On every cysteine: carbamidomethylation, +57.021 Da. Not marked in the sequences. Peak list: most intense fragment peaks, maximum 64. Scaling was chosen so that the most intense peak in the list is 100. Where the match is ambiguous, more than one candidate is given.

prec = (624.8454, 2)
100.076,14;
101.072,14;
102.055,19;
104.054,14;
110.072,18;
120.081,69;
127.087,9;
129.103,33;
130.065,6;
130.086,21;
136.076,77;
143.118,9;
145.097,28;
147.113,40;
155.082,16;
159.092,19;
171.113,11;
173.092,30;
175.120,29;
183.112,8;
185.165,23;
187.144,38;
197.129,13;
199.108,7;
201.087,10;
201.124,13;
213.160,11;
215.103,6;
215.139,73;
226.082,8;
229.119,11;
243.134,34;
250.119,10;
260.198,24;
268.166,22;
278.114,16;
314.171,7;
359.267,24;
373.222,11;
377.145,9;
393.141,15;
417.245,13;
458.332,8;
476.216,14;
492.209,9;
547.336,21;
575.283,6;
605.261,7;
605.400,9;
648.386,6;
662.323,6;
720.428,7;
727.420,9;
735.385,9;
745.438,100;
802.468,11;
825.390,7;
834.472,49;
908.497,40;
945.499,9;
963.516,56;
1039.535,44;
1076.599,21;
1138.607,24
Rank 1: ATLENDFVVLK
Confidence: 99%
Monoisotopic mass: 1247.6762 Da; Error: +0.1 ppm; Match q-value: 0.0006; Precursor neutral mass: 1247.676 Da; Stretches of unproven order: A1-T2
Interpreted peaks: Imm-E (102.055), Imm-F (120.081), y1-H2O (129.103), y1-NH3 (130.086), a2 (145.097), y1 (147.113), b2-H2O (155.082), b2 (173.092), y2 (260.198), b3-H2O (268.166), y3 (359.267), int NDF (377.145), y4 (458.332), int NDFV (476.216), y5 (605.400), y6 (720.428), y7 (834.472), y8-H2O (945.499), y8 (963.516), y9 (1076.599)

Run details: Taxon: Trypanosoma brucei. Experimental condition: material: cells; time: bloodstream form. The protease here was trypsin. Acquisition was done on Q Exactive. The peak lists were processed by MaxQuant, which moves fragments of known charge to their 1+ m/z.